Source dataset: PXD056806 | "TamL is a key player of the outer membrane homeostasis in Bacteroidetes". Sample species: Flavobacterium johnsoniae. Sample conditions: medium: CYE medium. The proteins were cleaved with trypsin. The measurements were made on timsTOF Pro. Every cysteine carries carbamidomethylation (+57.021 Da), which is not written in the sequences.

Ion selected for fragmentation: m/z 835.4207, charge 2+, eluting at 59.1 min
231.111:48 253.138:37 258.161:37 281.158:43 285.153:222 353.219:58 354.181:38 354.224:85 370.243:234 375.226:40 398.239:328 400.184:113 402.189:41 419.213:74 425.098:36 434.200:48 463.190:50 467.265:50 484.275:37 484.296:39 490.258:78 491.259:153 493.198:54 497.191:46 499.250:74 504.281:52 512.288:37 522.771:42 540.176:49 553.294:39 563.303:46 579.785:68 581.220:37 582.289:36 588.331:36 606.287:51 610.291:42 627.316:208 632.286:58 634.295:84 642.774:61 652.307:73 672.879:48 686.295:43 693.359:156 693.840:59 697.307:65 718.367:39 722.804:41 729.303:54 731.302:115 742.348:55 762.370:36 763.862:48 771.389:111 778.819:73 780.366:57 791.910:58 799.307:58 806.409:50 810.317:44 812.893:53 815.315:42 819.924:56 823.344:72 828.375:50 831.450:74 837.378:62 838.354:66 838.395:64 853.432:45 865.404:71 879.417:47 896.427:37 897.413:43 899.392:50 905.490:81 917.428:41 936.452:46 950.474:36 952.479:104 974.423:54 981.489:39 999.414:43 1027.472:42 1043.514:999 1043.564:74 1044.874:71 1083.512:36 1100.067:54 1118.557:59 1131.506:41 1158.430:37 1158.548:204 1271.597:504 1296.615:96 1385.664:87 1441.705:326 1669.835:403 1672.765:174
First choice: GAVGINDPDIEVN[Deamidated]VEK
Match confidence: confident
Modified residues: deamidation on N13
Calculated mass: 1668.8206 Da
Mass error: +3.7 ppm
Share of listed intensity explained: 36%
Bond coverage: 9 of 15
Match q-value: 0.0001
Protein: Chemotaxis protein MotB (SAMN05444388_11065, A0A1M5SNU0)
Residues: 123-138
Species: Flavobacterium johnsoniae
Neutral mass: 1668.827 Da
Matched peaks: 285.153 is b4, 375.226 is y3, 398.239 is b5, 400.184 is internal GIND, 490.258 is y4, 512.288 is b6, 579.785 is y10(2+), 610.291 is b7-NH3, 627.316 is b7, 718.367 is y6, 762.370 is y14-H2O(2+), 771.389 is y14(2+), 831.450 is y7, 952.479 is b10, 1043.514 is y9, 1158.548 is y10, 1385.664 is y12, 1669.835 is parent